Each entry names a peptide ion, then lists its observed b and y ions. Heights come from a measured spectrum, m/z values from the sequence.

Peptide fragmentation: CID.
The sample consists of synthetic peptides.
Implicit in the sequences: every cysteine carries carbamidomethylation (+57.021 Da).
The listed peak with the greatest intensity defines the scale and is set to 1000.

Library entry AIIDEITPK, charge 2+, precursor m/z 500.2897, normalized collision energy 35
147.11[4] = y1+,185.13[233] = b2+,244.17[109] = y2+,298.21[82] = b3+,345.21[305] = y3+,
408.23[269] = y7++,413.24[28] = b4+,458.30[63] = y4+,464.77[26] = y8++,542.28[72] = b5+,
587.34[48] = y5+,655.37[208] = b6+,702.37[347] = y6+,756.41[129] = b7+,815.45[1000] = y7+,
853.47[11] = b8+,928.53[3] = y8+

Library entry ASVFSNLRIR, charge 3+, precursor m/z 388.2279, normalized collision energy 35
159.08[154] = b2+,175.12[13] = y1+,222.66[1] = y3++,258.14[32] = b3+,279.20[3] = y4++,
288.20[7] = y2+,379.74[178] = y6++,405.21[13] = b4+,438.24[3] = b8++,444.30[11] = y3+,
453.27[842] = y7++,492.25[4] = b5+,502.80[1000] = y8++,546.32[167] = y9++,557.39[3] = y4+,
671.43[1] = y5+,719.37[1] = b7+,758.46[1] = y6+

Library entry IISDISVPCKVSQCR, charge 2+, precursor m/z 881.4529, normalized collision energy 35
314.21[5] = b3+,335.15[7] = y2+,429.23[50] = b4+,463.21[12] = y3+,469.22[4] = y7++,
517.75[38] = y8++,542.32[14] = b5+,550.24[84] = y4+,557.30[1] = b10++,567.28[14] = y9++,
610.80[8] = y10++,629.35[12] = b6+,649.31[49] = y5+,650.35[16] = b12++,667.34[112] = y11++,
714.38[1] = b13++,724.85[24] = y12++,728.42[17] = b7+,768.37[125] = y13++,777.40[26] = y6+,
794.40[1] = b14++,824.91[29] = y14++,825.47[29] = b8+,937.43[23] = y7+,985.50[1] = b9+,
1034.49[1000] = y8+,1113.60[2] = b10+,1133.56[81] = y9+,1212.67[29] = b11+,1220.59[166] = y10+,
1299.70[4] = b12+,1333.67[15] = y11+,1427.76[3] = b13+,1448.70[5] = y12+,1535.73[25] = y13+,
1587.79[3] = b14+,1648.81[1] = y14+

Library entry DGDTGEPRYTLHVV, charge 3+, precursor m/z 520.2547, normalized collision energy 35
173.06[55] = b2+,217.15[41] = y2+,234.15[8] = y4++,288.08[109] = b3+,354.21[20] = y3+,
366.21[6] = y6++,389.13[180] = b4+,444.26[30] = y7++,446.15[34] = b5+,467.30[19] = y4+,
492.78[476] = y8++,496.21[15] = b9++,557.31[221] = y9++,568.35[11] = y5+,575.19[72] = b6+,
585.82[1000] = y10++,603.28[23] = b11++,636.34[564] = y11++,671.80[34] = b12++,672.25[36] = b7+,
693.85[503] = y12++,721.34[112] = b13++,722.36[77] = y13++,731.41[26] = y6+,828.35[4] = b8+,
887.51[5] = y7+,984.56[1] = y8+,1092.46[1] = b10+,1170.63[1] = y10+

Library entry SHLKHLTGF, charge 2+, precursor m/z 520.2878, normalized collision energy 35
166.09[122] = y1+,223.11[111] = y2+,225.10[885] = b2+,287.65[1] = y5++,302.17[23] = b5++,
324.16[177] = y3+,338.18[647] = b3+,358.71[92] = b6++,408.24[26] = y7++,409.24[872] = b7++,
437.75[658] = b8++,466.28[112] = b4+,476.77[280] = y8++,574.30[343] = y5+,603.34[18] = b5+,
702.39[630] = y6+,716.42[458] = b6+,815.48[1000] = y7+,817.47[90] = b7+,874.49[21] = b8+

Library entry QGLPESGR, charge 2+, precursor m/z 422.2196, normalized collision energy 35
175.12[16] = y1+,186.09[34] = b2+,232.14[53] = y2+,273.14[1000] = y5++,299.17[371] = b3+,
319.17[152] = y3+,329.68[68] = y6++,358.19[7] = y7++,396.22[7] = b4+,448.22[71] = y4+,
525.27[24] = b5+,545.27[642] = y5+,612.30[4] = b6+,658.35[29] = y6+,669.32[9] = b7+,
715.37[17] = y7+

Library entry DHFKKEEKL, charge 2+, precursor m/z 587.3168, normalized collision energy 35
253.09[167] = b2+,260.20[39] = y2+,328.68[8] = b5++,389.24[97] = y3+,400.16[84] = b3+,
518.28[8] = y4+,521.77[577] = b8++,528.26[41] = b4+,529.80[1000] = y8++,646.38[52] = y5+,
656.35[37] = b5+,774.47[79] = y6+,785.39[34] = b6+,914.44[100] = b7+,921.54[209] = y7+

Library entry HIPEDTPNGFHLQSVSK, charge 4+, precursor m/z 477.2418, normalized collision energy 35
147.11[23] = y1+,167.11[9] = y3++,174.61[5] = b3++,210.63[2] = y4++,234.14[13] = y2+,
239.13[14] = b4++,251.15[116] = b2+,296.64[26] = b5++,331.20[49] = y6++,333.21[123] = y3+,
347.16[261] = b6++,348.20[28] = b3+,372.86[166] = y10+++,395.69[29] = b7++,405.22[674] = y11+++,
415.86[17] = b11+++,420.25[48] = y4+,452.71[18] = b8++,453.55[64] = b12+++,481.22[17] = b9++,
496.24[55] = b13+++,501.77[43] = y9++,520.25[22] = y14+++,525.25[21] = b14+++,548.30[37] = y5+,
552.61[31] = y15+++,554.76[36] = b10++,558.27[23] = b15+++,587.28[12] = b16+++,590.30[16] = y16+++,
592.27[162] = b5+,607.32[1000] = y11++,623.29[20] = b11++,661.39[26] = y6+,679.83[7] = b12++,
693.32[153] = b6+,715.36[22] = y13++,779.88[9] = y14++,787.37[1] = b14++,790.37[8] = b7+,
798.45[11] = y7+,828.40[4] = y15++,880.42[1] = b16++,884.95[1] = y16++,945.52[3] = y8+

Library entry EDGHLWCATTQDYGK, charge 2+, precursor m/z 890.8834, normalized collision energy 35
302.10[5] = b3+,367.20[159] = y3+,439.16[62] = b4+,442.21[2] = y8++,449.68[6] = b7++,
482.22[86] = y4+,522.23[9] = y9++,552.24[245] = b5+,586.25[11] = b10++,610.28[47] = y5+,
615.27[8] = y10++,671.81[12] = y11++,707.79[5] = b12++,711.33[148] = y6+,738.32[283] = b6+,
740.34[86] = y12++,768.85[484] = y13++,789.32[40] = b13++,812.38[180] = y7+,817.83[30] = b14++,
826.36[176] = y14++,883.42[156] = y8+,898.35[47] = b7+,969.39[71] = b8+,1043.45[572] = y9+,
1070.44[68] = b9+,1171.48[29] = b10+,1229.53[1000] = y10+,1299.54[78] = b11+,1342.61[378] = y11+,
1414.57[187] = b12+,1536.69[3] = y13+,1577.63[87] = b13+,1634.65[37] = b14+